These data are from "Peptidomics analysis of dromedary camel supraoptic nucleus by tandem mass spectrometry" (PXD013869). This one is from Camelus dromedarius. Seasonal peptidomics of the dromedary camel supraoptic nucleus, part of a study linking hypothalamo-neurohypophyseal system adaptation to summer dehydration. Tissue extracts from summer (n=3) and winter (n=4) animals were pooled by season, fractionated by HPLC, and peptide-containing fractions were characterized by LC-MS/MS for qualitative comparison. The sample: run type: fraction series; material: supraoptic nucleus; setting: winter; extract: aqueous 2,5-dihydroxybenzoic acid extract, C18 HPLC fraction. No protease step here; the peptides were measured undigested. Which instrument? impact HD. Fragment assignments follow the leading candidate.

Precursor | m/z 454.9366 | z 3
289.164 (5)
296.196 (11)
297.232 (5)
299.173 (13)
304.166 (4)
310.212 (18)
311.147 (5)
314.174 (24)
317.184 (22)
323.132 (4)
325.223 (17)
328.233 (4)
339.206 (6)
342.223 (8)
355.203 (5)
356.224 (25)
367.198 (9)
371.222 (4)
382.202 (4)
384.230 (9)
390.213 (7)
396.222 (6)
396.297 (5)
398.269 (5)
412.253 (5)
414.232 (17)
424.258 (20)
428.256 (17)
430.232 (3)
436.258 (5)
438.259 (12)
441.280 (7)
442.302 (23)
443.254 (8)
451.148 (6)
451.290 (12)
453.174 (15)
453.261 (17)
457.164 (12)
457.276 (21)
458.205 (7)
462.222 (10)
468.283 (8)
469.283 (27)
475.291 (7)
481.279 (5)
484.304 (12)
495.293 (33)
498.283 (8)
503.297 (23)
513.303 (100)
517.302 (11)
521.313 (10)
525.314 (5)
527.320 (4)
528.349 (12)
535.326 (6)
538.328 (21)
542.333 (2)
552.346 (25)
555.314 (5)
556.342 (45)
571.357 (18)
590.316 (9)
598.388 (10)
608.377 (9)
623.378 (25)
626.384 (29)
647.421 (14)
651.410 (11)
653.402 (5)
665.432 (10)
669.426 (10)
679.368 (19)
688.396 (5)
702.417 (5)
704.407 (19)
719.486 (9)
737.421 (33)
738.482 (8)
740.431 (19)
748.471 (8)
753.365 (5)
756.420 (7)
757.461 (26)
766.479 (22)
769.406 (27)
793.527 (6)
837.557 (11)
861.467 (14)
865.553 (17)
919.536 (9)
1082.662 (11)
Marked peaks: 382.20 y3+ | 623.38 y5+ | 737.42 y6+ | 475.29 y8++ | 317.18 b3+ | 414.23 b4+ | 513.30 b5+ | 626.38 b6+ | 740.43 b7+ | 1082.66 b10+ | 299.17 b3-H2O+ | 396.22 b4-H2O+ | 495.29 b5-H2O+ | 608.38 b6-H2O+ | 310.21 int(PVL) | 325.22 int(KPV) | 424.26 int(PVLN) | 442.30 int(KLTV) | 457.28 int(NKLT) | 665.43 int(PVLNKL)
Proposed peptides:
- STKPVLNKLTVY (almost certain, 99%)
Modified residues: none
Chemical formula: C63H107N15O18
Bonds covered: 7 of 11
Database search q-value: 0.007
Organism: Camelus dromedarius